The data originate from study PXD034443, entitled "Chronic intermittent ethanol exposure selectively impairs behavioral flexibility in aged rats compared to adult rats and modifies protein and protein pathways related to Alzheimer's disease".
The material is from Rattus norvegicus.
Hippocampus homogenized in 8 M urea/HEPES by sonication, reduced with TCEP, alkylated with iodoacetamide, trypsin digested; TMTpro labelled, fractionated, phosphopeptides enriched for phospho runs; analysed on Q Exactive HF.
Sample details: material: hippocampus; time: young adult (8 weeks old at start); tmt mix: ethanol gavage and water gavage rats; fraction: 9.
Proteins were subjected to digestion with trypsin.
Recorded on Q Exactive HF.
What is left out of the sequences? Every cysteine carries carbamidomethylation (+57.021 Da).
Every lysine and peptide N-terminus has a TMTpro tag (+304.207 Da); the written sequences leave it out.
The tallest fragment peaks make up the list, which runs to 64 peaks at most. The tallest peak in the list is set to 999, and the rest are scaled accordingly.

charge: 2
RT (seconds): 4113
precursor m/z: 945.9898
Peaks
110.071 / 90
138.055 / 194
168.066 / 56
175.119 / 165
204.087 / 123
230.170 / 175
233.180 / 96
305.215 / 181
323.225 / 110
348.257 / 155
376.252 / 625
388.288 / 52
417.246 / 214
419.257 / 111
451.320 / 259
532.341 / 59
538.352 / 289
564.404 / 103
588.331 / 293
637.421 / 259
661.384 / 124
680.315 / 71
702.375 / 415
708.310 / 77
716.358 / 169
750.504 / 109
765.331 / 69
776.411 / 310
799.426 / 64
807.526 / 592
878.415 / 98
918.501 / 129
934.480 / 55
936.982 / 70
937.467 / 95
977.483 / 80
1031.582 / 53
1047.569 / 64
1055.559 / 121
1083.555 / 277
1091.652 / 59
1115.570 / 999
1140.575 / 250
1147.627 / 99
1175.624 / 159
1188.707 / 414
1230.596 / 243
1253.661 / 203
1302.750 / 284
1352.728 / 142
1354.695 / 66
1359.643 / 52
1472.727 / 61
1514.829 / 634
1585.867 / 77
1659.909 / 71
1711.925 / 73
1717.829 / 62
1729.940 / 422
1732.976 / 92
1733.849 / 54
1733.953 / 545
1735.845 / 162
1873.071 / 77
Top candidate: NLEN[Deamidated]GTLQPSDLER 99%
Modified residues: deamidation on N4
Theoretical neutral mass: 1889.9655 Da
Matched intensity: 26%
Cleavages seen: 9 of 13
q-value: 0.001
Source protein: Serine/threonine-protein kinase 24 (Stk24, B0LT89)
Protein positions: 336-349
Organism: Rattus norvegicus
Neutral mass: 1889.965 Da
Residues the ladder does not order: G5-T6, P9-D11, L12-E13
Fragment annotation: 175.119 is y1, 417.246 is y3, 716.358 is y6, 1115.570 is y10, 1230.596 is y11, 1359.643 is y12, 1472.727 is y13, 419.257 is b1, 532.341 is b2, 661.384 is b3, 776.411 is b4, 934.480 is b6, 1047.569 is b7, 1175.624 is b8, 1147.627 is a8, 936.982 is precursor-H2O²⁺, 305.215 is intact tag